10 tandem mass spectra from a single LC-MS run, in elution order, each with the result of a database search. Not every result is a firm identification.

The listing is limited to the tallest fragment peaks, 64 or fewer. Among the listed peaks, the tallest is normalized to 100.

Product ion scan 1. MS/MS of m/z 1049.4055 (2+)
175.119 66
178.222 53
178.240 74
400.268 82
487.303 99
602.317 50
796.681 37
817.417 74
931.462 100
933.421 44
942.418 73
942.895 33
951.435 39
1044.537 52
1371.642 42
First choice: SASS[+79.9663]DTS[+79.9663]EELNSQDSPKR
ID confidence: very weak, 30%
Close rivals: SASSDT[+79.9663]S[+79.9663]EELNSQDSPKR, very weak, 15%; SAS[+79.9663]SDTS[+79.9663]EELNSQDSPKR, very weak, 15%; S[+79.9663]ASSDTS[+79.9663]EELNSQDSPKR, very weak, 5%
These differ only in where the modification sits.
Peak annotations under the best match:
y1: 175.12
y3: 400.27
y4: 487.30
y7: 817.42
y8: 931.46
y9: 1044.54
y12-98: 1371.64

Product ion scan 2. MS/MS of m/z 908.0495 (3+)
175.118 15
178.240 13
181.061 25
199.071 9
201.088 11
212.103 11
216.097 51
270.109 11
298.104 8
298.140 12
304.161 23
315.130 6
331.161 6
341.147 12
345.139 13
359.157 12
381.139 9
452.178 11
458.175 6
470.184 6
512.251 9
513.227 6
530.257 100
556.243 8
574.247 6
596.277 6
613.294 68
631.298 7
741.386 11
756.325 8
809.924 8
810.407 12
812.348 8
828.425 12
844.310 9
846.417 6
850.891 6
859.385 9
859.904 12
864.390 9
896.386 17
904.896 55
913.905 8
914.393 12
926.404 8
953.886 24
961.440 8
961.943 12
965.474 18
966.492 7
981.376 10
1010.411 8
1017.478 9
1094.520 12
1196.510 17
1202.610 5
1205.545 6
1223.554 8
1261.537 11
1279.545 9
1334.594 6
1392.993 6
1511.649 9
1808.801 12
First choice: SQEGTAEIPAEC[+57.0215]QEEHSKT[+79.9663]PEER
ID confidence: strong, 95%
Close rivals: SQEGTAEIPAEC[+57.0215]QEEHS[+79.9663]KTPEER, very weak, 5%
These differ only in where the modification sits.
Peak annotations under the best match:
y1: 175.12
b2-17: 199.07
int(AE): 201.09
b2: 216.10
int(PAE): 298.14
y2: 304.16
int(QEG): 315.13
b3: 345.14
int(EGTA): 359.16
y4-18: 512.25
y4-17: 513.23
y4: 530.26
b6-18: 556.24
b6: 574.25
y5-98: 613.29
y6-98: 741.39
y12-98^2: 756.33
y7-98: 828.43
b9-17: 896.39
y15-98^2: 904.90
y7: 926.40
y15^2: 953.89
y16-98^2: 961.44
y16-98^2 M+1: 961.94
y8-98: 965.47
y16^2: 1010.41
y9-98: 1094.52
y10-98: 1223.55
y12-98: 1511.65
y15-98: 1808.80

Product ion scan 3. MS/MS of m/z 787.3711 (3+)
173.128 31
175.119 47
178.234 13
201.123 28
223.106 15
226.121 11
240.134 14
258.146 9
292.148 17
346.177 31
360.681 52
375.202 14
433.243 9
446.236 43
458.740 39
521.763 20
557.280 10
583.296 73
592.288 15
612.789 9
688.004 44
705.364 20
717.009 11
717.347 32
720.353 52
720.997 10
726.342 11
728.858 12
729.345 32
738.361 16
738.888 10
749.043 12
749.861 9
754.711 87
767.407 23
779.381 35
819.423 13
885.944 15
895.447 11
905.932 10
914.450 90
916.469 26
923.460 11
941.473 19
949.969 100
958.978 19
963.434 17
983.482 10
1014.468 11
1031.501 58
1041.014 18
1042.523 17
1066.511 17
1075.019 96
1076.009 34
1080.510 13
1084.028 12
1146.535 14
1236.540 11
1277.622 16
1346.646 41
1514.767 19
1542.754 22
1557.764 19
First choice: LSYAGGRPPSYAGS[+79.9663]PVHHAAER
ID confidence: very strong, 99%
Peak annotations:
a2: 173.13
y1: 175.12
b2: 201.12
y5^2: 292.15
b3-18: 346.18
y6^2: 360.68
y3: 375.20
y4: 446.24
y8^2: 458.74
y10-98^2: 521.76
y11-98^2: 557.28
y5: 583.30
b7: 705.36
y6: 720.35
precursor-98^3: 754.71
y15-98^2: 779.38
y7: 819.42
y17-98^2: 885.94
y18-98^2: 914.45
y8: 916.47
y19-98^2: 949.97
y18^2: 963.43
y20-98^2: 1031.50
y10-98: 1042.52
y21-98^2: 1075.02
y20^2: 1080.51
b13: 1277.62
b14-98: 1346.65
b16-98: 1542.75
y15-98: 1557.76

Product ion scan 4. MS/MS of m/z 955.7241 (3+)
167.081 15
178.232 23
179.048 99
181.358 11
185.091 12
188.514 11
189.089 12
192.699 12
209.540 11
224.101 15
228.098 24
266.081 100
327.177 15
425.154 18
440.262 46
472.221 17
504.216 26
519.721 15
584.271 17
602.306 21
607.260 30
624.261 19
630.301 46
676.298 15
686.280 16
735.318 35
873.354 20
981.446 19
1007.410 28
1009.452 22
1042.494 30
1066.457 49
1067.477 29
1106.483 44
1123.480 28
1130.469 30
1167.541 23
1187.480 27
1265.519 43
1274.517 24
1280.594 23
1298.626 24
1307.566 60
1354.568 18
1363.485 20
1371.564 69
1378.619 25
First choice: S[+79.9663]RTLS[+79.9663]QSSESGTLPSGPPGHTM[+15.9949]EVSC[+57.0215]
ID confidence: weak, 50%
Close rivals: SRT[+79.9663]LS[+79.9663]QSSESGTLPSGPPGHTM[+15.9949]EVSC[+57.0215], very weak, 30%
These differ only in where the modification sits.
Peak annotations under the best match:
int(PS-18): 167.08
y1: 179.05
int(PS): 185.09
y2: 266.08
b3-98: 327.18
b3: 425.15
b4-98: 440.26
b5-98: 607.26
y13^2: 686.28
b6-98: 735.32
y10-64: 1066.46
y11-64: 1123.48
y11: 1187.48
y12: 1274.52
y13-64: 1307.57
b12-18: 1363.49
y13: 1371.56

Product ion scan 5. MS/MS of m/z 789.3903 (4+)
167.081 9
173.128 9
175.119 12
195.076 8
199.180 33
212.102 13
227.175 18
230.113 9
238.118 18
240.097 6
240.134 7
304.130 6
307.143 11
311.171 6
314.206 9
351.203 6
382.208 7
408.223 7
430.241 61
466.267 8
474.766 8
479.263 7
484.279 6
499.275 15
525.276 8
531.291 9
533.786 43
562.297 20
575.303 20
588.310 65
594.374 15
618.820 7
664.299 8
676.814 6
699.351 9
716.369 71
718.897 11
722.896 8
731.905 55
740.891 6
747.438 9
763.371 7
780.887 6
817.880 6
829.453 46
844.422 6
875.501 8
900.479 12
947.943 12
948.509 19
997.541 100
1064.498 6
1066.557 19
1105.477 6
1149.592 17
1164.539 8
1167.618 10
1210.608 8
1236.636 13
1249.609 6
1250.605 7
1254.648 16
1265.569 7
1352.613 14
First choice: HLEELEEKSATPPPAEPAS[+79.9663]LPQEPPKPR
ID confidence: very weak, 20%
Close rivals: HLEELEEKSAT[+79.9663]PPPAEPASLPQEPPKPR, very weak, 15%; HLEELEEKS[+79.9663]ATPPPAEPASLPQEPPKPR, very weak, 5%
These differ only in where the modification sits.
Peak annotations under the best match:
y1: 175.12
y8^2: 474.77
y5: 594.37
y20^3: 716.37
y13^2: 763.37
y8: 948.51
y10-18: 1210.61
b11-18: 1249.61
b11-17: 1250.61

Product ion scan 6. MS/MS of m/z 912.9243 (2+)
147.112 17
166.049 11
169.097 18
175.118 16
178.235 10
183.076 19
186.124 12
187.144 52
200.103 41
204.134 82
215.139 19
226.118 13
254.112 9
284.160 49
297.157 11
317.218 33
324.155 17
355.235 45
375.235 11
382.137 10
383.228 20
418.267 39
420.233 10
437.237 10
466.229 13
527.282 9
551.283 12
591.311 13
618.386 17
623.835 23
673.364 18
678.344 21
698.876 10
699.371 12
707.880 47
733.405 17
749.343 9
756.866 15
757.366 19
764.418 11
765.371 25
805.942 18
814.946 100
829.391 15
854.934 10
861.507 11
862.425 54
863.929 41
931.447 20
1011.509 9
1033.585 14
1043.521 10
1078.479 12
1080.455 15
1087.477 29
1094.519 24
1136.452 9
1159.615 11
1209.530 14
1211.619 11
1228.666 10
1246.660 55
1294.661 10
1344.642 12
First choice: TIS[+79.9663]VSGS[+79.9663]TAKDTVTIGK
ID confidence: strong, 95%
Peak annotations:
y1: 147.11
y2-18: 186.12
a2: 187.14
y2: 204.13
b2: 215.14
b3-98: 284.16
y3: 317.22
b3: 382.14
b4-98: 383.23
y4: 418.27
b6-98: 527.28
y6: 618.39
y13-98^2: 623.84
y14-98^2: 673.36
y7: 733.41
y15-98^2: 756.87
y15-98^2 M+1: 757.37
y8: 861.51
precursor-98^2: 863.93
y10: 1033.59
y12-98: 1159.62
y13-98: 1246.66
y13: 1344.64

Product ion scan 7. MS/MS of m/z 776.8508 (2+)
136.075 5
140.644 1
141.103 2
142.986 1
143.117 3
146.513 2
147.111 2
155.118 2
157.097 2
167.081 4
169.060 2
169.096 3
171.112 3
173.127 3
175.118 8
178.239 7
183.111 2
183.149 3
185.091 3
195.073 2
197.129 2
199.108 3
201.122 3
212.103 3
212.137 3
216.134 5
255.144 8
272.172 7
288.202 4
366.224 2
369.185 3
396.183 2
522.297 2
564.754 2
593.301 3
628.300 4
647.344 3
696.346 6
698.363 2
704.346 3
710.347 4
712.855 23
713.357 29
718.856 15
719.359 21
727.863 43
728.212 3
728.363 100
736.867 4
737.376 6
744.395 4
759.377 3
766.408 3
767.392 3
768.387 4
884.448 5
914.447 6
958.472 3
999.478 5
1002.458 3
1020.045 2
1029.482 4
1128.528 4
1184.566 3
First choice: LSS[+79.9663]RDFAFYNPR
ID confidence: moderate, 75%
Close rivals: LS[+79.9663]SRDFAFYNPR, very weak, 25%
These differ only in where the modification sits.
Peak annotations under the best match:
immonium Y: 136.08
a2: 173.13
y1: 175.12
b2-18: 183.11
b2: 201.12
y2-17: 255.14
y2: 272.17
y3-17: 369.19
y9^2: 593.30
y5: 696.35
precursor-98^2: 727.86
b7-98: 759.38
y6: 767.39
y7: 914.45
y8: 1029.48

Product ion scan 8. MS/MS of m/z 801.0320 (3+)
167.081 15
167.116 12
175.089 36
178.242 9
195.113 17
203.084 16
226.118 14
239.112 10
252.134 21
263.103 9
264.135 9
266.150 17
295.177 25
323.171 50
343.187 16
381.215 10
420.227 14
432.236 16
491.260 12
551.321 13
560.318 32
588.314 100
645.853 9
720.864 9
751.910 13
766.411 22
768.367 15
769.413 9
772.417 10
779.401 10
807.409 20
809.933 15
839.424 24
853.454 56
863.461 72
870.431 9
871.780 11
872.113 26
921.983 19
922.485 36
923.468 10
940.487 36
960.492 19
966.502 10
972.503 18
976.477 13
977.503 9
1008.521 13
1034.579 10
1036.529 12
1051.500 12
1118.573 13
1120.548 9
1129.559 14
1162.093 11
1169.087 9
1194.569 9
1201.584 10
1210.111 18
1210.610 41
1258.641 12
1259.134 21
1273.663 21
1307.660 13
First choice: AMFDYDKSKDS[+79.9663]GLPSQGLSFK
ID confidence: weak, 45%
Close rivals: AMFDY[+79.9663]DKSKDSGLPSQGLSFK, very weak, 25%; AMFDYDKS[+79.9663]KDSGLPSQGLSFK, very weak, 20%
These differ only in where the modification sits.
Peak annotations under the best match:
a2: 175.09
b2: 203.08
y3: 381.22
y8^2: 432.24
y5: 551.32
y7: 766.41
precursor-98^3: 768.37
y8: 863.46

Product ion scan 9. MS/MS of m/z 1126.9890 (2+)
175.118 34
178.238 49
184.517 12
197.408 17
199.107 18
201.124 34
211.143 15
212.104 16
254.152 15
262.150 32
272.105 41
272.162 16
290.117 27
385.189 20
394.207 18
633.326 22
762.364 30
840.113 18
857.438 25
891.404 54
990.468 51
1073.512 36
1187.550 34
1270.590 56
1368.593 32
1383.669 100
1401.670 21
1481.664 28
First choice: AMSIAS[+79.9663]ILTNT[+79.9663]VEELEESR
ID confidence: moderate, 75%
Close rivals: AMSIAS[+79.9663]ILT[+79.9663]NTVEELEESR, very weak, 5%; AMSIASILT[+79.9663]NT[+79.9663]VEELEESR, very weak, 5%; AMS[+79.9663]IASILTNT[+79.9663]VEELEESR, very weak, 5%
These differ only in where the modification sits.
Peak annotations under the best match:
y1: 175.12
int(SI): 201.12
y2: 262.15
b3-18: 272.11
int(SIA): 272.16
b3: 290.12
b4-18: 385.19
y5: 633.33
y6: 762.36
y7: 891.40
y8: 990.47
y9-98: 1073.51
y10-98: 1187.55
y12-98: 1401.67
y12-18: 1481.66

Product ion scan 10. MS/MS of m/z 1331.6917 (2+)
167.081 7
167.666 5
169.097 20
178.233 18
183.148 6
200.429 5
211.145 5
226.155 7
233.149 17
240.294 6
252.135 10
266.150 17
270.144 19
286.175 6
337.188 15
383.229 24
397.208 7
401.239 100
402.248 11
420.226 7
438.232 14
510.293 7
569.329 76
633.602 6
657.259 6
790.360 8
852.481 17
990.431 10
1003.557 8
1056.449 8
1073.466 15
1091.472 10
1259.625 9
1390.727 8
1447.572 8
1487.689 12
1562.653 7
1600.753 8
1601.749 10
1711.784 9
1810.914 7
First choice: KPS[+79.9663]PTQAAETPALDLPLPSVPAPATL
ID confidence: moderate, 75%
Close rivals: KPSPT[+79.9663]QAAETPALDLPLPSVPAPATL, very weak, 15%
These differ only in where the modification sits.
Peak annotations under the best match:
int(PA): 169.10
int(LP-28): 183.15
int(LP): 211.15
b2: 226.16
y2: 233.15
int(TPA-18): 252.14
int(PAP): 266.15
int(TPA): 270.14
y3-18: 286.18
int(PAPA): 337.19
y4-18: 383.23
int(PALD): 397.21
y4: 401.24
int(PAPAT): 438.23
int(PALDL): 510.29
y6: 569.33
b7: 790.36
y9: 852.48
b9: 990.43
b10-18: 1073.47
b10: 1091.47
b14: 1487.69
b15: 1600.75
b15 M+1: 1601.75
b17: 1810.91

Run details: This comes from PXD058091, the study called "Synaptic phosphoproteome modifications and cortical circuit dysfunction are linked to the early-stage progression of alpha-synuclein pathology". The sample under study is from Mus musculus. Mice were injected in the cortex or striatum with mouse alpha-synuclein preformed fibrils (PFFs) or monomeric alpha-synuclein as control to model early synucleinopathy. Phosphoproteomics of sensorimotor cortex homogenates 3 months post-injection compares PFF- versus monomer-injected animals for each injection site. The sample: strain: C57; material: sensorimotor cortex homogenate; treatment: alpha-synuclein preformed fibrils; time: 3 months post-injection; extract: phosphopeptide enrichment (PolyMAC). The peptides result from digestion with trypsin. Setup: Orbitrap Fusion Lumos, HCD.